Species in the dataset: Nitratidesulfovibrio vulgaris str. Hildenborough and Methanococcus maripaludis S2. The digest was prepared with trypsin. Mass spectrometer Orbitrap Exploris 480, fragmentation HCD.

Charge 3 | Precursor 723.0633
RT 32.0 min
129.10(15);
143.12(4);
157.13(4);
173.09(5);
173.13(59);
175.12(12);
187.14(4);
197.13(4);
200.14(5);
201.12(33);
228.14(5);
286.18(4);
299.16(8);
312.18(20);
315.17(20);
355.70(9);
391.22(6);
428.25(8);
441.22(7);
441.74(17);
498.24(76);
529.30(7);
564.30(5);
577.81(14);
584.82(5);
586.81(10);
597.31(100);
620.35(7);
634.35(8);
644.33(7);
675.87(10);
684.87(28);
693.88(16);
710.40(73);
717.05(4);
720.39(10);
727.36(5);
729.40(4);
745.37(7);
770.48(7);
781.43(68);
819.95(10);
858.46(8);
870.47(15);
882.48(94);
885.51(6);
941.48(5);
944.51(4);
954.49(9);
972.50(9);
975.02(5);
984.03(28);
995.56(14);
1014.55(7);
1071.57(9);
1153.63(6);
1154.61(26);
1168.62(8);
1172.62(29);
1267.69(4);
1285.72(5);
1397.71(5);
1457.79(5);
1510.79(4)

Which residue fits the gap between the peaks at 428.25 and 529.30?
The spacing comes out at 101.05. That corresponds to threonine (T), residue mass 101.05.

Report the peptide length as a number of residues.
The peptide has 20 residues.

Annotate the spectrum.
| m/z | ion |
|---|---|
| 175.12 | y1 |
| 312.18 | y2 |
| 441.22 | y3 |
| 498.24 | y4 |
| 597.31 | y5 |
| 299.16 | y5^2 |
| 710.40 | y6 |
| 355.70 | y6^2 |
| 781.43 | y7 |
| 391.22 | y7^2 |
| 882.48 | y8 |
| 441.74 | y8^2 |
| 995.56 | y9 |
| 1153.63 | y11 |
| 1397.71 | y13 |
| 1510.79 | y14 |
| 819.95 | y15^2 |
| 870.47 | y16^2 |
| 984.03 | y18^2 |
| 201.12 | b2 |
| 315.17 | b3 |
| 428.25 | b4 |
| 529.30 | b5 |
| 770.48 | b7 |
| 885.51 | b8 |
| 1014.55 | b9 |
| 1071.57 | b10 |
| 1172.62 | b11 |
| 586.81 | b11^2 |
| 693.88 | b13^2 |
| 1457.79 | b14 |
| 729.40 | b14^2 |
| 975.02 | y18-H2O^2 |
| 1154.61 | b11-H2O |
| 577.81 | b11-H2O^2 |
| 1267.69 | b12-H2O |
| 634.35 | b12-H2O^2 |
| 684.87 | b13-H2O^2 |
| 720.39 | b14-H2O^2 |
| 173.13 | a2 |
| 717.05 | prec-H2O^3 |
| 173.09 | TA internal |
| 200.14 | NL-CO internal |
| 228.14 | NL internal |
| 286.18 | ITA internal |

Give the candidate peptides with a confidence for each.
- TVNLTKIDEGTITAIVGEHR - confident

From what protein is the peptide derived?
GTP1/OBG family:ATP/GTP-binding site motif A (P-loop):TGS domain:Small GTP-binding protein domain (MMP1443, Q6LXA9, Methanococcus maripaludis), residues 196 to 215.

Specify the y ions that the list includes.
y1, y2, y3, y4, y5, y6, y7, y8, y9, y11, y13, y14, y15, y16 and y18.

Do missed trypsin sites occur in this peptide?
Yes; the enzyme missed 1, after K6.